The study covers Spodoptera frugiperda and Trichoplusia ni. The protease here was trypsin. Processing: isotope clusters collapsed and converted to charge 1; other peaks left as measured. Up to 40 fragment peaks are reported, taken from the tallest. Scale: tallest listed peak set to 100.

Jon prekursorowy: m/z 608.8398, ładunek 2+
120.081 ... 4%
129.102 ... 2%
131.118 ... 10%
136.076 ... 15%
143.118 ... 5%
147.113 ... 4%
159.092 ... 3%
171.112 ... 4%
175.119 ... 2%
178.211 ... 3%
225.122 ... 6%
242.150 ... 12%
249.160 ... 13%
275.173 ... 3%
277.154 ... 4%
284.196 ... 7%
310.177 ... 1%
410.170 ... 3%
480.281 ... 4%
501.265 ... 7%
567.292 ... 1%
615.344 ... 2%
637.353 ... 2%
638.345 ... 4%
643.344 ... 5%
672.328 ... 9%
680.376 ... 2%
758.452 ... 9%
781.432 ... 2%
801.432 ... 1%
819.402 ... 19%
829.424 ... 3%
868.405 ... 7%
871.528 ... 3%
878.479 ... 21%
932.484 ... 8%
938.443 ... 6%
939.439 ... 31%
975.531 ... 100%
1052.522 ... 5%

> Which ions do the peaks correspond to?
147.113,y_1
567.292,y_4
680.376,y_5
781.432,y_6
878.479,y_7
975.531,y_8
242.150,b_2
129.102,y_1-H2O
225.122,b_2-NH3
480.281,int(PPTLA)
643.344,int(PPTLAY)
136.076,Y immonium
159.092,W immonium

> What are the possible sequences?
{"LQPPTLAYWK": "99%"}

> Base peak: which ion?
It is y_8 at m/z 975.531: the last 8 residues (PPTLAYWK), charge 1+.

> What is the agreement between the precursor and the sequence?
Using the theoretical m/z of 608.8399, one obtains an error of -0.1 ppm.